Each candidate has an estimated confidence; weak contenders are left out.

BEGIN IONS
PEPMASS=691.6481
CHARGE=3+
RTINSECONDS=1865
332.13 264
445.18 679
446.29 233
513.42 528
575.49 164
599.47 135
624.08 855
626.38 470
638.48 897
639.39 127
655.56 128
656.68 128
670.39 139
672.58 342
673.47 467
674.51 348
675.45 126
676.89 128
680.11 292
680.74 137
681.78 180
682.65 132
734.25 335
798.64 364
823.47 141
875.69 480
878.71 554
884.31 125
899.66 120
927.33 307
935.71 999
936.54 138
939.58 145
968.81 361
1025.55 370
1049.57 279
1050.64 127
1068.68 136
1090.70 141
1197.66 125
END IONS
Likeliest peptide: HWSSEQEVYDTH[Carbamidomethyl]QIEK - doubtful or HWSSEQEVYDTHQIE[Carbamidomethyl]K - doubtful
Localization is not certain.
Precursor neutral mass: 2071.922 Da
Peak labels (top candidate): 927.33 -> y7 | 1090.70 -> y8 | 875.69 -> y14²⁺ | 968.81 -> y15²⁺ | 884.31 -> b7 | 681.78 -> b11²⁺ | 899.66 -> b14²⁺

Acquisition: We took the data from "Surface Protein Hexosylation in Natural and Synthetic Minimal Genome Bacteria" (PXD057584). Organisms in this study: Mycoplasmoides genitalium G37 and Mycoplasma mycoides subsp. capri str. GM12. The sample: strain: JCVI-Syn3A; material: membrane-enriched cell fraction; genotype: synthetic minimal genome; medium: SP4 medium with 3 mg/mL maltose; time: stationary phase; extract: trypsin/Lys-C digest, C18 cleanup. Proteolysis was carried out with trypsin. Recorded on LTQ Orbitrap Velos Pro. MS2 resolution: low (0.5 m/z tolerance).